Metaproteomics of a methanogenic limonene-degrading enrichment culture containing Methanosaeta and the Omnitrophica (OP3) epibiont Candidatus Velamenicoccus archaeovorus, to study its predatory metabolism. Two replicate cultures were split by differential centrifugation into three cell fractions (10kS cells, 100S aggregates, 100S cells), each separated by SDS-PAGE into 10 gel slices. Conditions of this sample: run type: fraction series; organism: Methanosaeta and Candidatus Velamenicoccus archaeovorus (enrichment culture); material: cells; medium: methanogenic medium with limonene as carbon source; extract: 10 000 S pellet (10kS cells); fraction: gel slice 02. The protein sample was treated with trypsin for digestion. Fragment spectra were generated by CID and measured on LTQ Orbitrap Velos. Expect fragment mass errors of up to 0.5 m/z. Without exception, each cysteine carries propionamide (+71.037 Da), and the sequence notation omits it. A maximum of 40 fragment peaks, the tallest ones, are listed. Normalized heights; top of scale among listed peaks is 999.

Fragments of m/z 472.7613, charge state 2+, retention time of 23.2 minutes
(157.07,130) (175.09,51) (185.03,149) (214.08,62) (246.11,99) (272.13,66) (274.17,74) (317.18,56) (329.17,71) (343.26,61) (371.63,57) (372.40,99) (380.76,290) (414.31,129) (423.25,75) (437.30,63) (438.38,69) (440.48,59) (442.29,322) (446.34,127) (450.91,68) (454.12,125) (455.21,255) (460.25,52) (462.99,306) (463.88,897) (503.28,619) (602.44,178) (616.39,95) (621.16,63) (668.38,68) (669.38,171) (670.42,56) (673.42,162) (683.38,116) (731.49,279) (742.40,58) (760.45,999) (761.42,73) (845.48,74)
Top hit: AISGLGEAAR (99%)
Modified residues: none; Molecular formula: C39H69N13O14; Theoretical neutral mass: 943.5087 Da; Intensity explained: 64%; Backbone bonds with an ion: 9 of 9; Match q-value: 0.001
Fragment ions: 760.45 y8, 463.88 p-H2O^2, 503.28 y5, 442.29 b5, 380.76 y8^2, 673.42 y7, 185.03 b2, 157.07 a2 or y1-H2O, 414.31 a5, 446.34 y4, 246.11 y2, 616.39 y6, 761.42 y8 isotope, 329.17 b4, 272.13 b3, 437.30 y9^2, 317.18 y3, 175.09 y1